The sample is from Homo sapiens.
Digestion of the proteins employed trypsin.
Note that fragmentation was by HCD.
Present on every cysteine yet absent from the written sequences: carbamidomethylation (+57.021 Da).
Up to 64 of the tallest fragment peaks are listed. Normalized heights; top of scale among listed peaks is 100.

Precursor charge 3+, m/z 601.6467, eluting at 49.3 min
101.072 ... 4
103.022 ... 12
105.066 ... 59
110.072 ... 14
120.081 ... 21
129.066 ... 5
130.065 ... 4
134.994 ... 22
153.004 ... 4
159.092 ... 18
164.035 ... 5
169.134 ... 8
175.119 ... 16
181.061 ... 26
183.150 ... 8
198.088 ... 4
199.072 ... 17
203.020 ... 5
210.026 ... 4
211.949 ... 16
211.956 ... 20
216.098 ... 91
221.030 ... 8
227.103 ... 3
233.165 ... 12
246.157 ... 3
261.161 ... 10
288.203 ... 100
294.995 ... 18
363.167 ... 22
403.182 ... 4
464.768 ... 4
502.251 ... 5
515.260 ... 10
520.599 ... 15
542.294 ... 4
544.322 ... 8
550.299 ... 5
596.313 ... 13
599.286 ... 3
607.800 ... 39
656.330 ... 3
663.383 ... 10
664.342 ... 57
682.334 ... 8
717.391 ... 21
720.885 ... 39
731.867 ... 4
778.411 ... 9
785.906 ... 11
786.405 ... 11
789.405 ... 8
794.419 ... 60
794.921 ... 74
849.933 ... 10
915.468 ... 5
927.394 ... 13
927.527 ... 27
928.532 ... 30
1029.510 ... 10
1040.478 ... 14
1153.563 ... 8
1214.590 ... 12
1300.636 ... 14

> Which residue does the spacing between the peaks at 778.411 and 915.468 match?
The separation is 137.057, consistent with histidine (H) at residue mass 137.059.

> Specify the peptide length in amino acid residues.
15 residues long.

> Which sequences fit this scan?
SQFLLGQNHDIFDLR (99%)

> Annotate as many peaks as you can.
175.119 y1; 288.203 y2; 550.299 y4; 663.383 y5; 778.411 y6; 915.468 y7; 1029.510 y8; 515.260 y8^2+; 1214.590 y10; 607.800 y10^2+; 664.342 y11^2+; 720.885 y12^2+; 794.419 y13^2+; 216.098 b2; 363.167 b3; 599.286 y10-17^2+; 785.906 y13-17^2+; 849.933 y14-17^2+; 198.088 b2-18; 199.072 b2-17; 233.165 internal FL-28; 261.161 internal FL; 101.072 Q immonium; 110.072 H immonium; 120.081 F immonium; 786.405 y13-17^2+ isotope; 794.921 y13^2+ isotope